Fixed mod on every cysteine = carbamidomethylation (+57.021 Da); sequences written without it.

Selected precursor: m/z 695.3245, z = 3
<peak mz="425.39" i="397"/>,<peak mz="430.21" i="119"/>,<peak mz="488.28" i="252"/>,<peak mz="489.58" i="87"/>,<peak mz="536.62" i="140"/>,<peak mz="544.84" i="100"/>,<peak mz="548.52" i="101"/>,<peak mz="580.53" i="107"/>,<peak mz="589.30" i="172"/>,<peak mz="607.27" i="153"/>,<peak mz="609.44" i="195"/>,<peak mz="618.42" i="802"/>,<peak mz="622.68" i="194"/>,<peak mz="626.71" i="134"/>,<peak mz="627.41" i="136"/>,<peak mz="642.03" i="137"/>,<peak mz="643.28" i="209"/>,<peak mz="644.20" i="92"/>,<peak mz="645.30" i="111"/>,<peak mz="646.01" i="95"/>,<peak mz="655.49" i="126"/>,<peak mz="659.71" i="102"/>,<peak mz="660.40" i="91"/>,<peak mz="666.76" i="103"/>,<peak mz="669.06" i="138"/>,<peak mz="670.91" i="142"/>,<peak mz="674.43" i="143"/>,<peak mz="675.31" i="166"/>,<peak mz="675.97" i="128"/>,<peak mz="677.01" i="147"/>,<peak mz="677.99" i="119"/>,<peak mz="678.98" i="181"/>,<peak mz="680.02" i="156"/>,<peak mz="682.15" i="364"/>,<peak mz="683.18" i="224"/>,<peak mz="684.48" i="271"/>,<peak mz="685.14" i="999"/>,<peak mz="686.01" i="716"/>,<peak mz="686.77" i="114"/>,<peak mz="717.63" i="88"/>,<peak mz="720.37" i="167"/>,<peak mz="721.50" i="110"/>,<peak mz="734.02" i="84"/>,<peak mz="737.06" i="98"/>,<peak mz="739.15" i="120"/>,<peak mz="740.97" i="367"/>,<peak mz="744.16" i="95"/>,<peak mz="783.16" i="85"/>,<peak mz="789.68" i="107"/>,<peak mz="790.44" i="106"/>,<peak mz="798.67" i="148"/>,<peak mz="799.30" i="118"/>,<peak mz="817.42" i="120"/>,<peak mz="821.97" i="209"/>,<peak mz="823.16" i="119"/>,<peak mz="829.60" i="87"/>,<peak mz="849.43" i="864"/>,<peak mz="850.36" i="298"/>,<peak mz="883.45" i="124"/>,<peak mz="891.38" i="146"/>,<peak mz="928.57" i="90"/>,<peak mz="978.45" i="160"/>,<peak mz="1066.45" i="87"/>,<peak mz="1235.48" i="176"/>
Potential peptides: {"DREEITFSQEPYTPSER": "99%"}
PTMs: none
Molecular formula: C89H134N24O34
Share of listed intensity explained: 34%
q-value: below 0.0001
Observed mass: 2082.952 Da
Fragment matches: y7++ 425.39 | y4+ 488.28 | y8++ or b8++ 489.58 | b9-H2O++ or y9-H2O++ 544.84 | y5+ 589.30 | b10-H2O++ 609.44 | b10++ 618.42 | b5+ 643.28 | b5+ isotope 644.20 | b11++ 666.76 | y11++ 670.91 | y7+ 849.43 | y7+ isotope 850.36 | b7+ 891.38 | y8+ or b8+ 978.45 | b10+ 1235.48

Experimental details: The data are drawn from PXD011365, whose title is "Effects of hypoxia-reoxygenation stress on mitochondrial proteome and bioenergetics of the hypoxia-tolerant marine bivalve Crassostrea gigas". This sample is of Magallana gigas origin. The sample: material: gill mitochondria; extract: phosphoprotein-enriched mitochondrial proteins. Enzymatic digestion was performed using trypsin. Expect fragment mass errors of up to 0.5 m/z.